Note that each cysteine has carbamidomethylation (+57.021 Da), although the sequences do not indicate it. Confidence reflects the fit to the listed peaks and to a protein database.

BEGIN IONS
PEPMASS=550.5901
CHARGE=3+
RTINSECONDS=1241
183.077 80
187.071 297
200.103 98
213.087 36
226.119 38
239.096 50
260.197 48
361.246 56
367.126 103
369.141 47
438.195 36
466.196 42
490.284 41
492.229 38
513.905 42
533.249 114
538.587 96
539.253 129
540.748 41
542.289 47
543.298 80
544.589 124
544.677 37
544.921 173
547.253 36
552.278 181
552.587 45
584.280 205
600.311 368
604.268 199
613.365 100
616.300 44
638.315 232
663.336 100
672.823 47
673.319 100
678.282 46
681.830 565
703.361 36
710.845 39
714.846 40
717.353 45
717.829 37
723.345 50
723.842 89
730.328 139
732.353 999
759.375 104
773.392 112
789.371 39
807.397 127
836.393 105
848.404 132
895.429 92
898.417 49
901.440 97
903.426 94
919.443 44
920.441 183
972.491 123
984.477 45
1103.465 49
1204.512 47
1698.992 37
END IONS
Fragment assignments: 260.197 is y2 | 361.246 is y3 | 490.284 is y4 | 848.404 is y7 | 638.315 is y11(2+) | 681.830 is y12(2+) | 732.353 is y13(2+) | 187.071 is b2 | 672.823 is y12-H2O(2+) | 673.319 is y12-NH3(2+) | 723.345 is y13-H2O(2+) | 723.842 is y13-NH3(2+) | 544.589 is p-H2O(3+) | 544.921 is p-NH3(3+)
Putative IDs:
- GETSGRVDDNEETIK: 0.99
Error: -3.4 ppm
Matched intensity: 42%
Source protein: Adenylate kinase isoenzyme 1 (AK1, P00568)

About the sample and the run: Biological source: Homo sapiens. Digestion protease: trypsin. Tandem mass spectra were obtained on Q Exactive by means of HCD fragmentation.